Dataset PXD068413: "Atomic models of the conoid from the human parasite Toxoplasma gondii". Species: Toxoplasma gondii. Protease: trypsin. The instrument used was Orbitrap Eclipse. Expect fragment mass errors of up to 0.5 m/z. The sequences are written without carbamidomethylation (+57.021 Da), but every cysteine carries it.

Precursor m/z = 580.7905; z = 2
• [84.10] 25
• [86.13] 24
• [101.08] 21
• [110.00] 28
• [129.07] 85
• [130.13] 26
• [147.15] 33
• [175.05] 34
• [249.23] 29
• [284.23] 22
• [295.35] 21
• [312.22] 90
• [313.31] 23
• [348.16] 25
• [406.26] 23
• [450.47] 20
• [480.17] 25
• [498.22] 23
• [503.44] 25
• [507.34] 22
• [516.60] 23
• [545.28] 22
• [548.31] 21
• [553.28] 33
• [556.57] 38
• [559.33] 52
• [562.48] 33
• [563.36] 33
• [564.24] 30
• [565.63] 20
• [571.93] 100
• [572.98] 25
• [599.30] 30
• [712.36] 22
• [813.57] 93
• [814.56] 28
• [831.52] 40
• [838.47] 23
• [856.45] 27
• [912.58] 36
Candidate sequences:
- M[+15.9949]TVTITADHR | confident, 99%
Formula: C47H81N15O17S
Monoisotopic mass: 1159.5656 Da
Backbone bonds with an ion: 8 of 9
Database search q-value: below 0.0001
Observed mass: 1159.566 Da
Order not fixed by the main ion series: A7-D8
Peaks accounted for: 86.13 immonium L/I; 110.00 immonium H; 175.05 y1; 249.23 b2; 295.35 y2-NH3; 312.22 y2; 348.16 b3; 498.22 y4; 507.34 y9²⁺; 562.48 b5; 571.93 precursor-H2O²⁺; 599.30 y5; 712.36 y6; 813.57 y7; 814.56 y7 iso1; 831.52 b8-H2O; 912.58 y8